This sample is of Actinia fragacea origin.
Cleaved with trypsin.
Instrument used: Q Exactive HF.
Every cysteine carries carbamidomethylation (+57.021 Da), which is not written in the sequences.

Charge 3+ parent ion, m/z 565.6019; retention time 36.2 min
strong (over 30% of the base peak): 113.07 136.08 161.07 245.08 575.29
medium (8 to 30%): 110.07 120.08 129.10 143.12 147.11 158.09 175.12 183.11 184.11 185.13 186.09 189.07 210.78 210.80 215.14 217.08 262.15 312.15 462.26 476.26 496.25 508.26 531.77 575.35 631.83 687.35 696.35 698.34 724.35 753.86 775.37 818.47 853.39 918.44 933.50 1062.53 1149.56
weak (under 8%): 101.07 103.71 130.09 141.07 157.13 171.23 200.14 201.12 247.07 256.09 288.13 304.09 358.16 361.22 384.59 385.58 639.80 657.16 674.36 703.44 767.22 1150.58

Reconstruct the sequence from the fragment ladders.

The precursor ion (m/z 565.6019, charge 3+) has a neutral mass of 1693.784 Da.

y series (read from the C-terminus; start 19.018, water plus a proton):
y1 175.12: +156.10 = R
y2 262.15: +87.03 = S
y3 361.22: +99.07 = V
y4 462.26: +101.04 = T
y5 575.35: +113.09 = L/I
y6 703.44: +128.09 = K
y7 818.47: +115.03 = D
y8 933.50: +115.03 = D
y9 1062.53: +129.03 = E
y10 1149.56: +87.03 = S
From the end of the y ladder to the whole peptide (MH+): 545.23 = a gap, left open

Start at 1.007 (a proton) and follow the b series from the N-terminus:
b2 189.07: +188.06 = possibly G + M, or S + T
b3 304.09: +115.02 = D

From b 304.09, y 1149.56 and the neutral mass: 242.15 = possibly K + N

That gives <gap 188.06>D<gap 242.15>SEDDKLTVSR; these steps do not settle the rest. Any L could be I.

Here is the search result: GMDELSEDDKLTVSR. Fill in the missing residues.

GM weighs 188.062, for the gap of 188.06.
EL weighs 242.127, for the gap of 242.15.
Calculated mass 1693.783 Da; observed 1693.784 Da.

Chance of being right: 99%
Interpreted peaks:
* 161.07 = a2
* 575.29 = y10^2
* 631.83 = y11^2
* 1149.56 = y10
* 753.86 = y13^2
* 575.35 = y5
* 175.12 = y1
* 462.26 = y4
* 189.07 = b2
* 933.50 = y8
* 531.77 = y9^2
* 158.09 = y1-17
* 818.47 = y7
* 687.35 = y12-18^2
* 696.35 = y12^2
* 262.15 = y2
* 1062.53 = y9
* 304.09 = b3
* 358.16 = DEL internal
* 361.22 = y3
* 703.44 = y6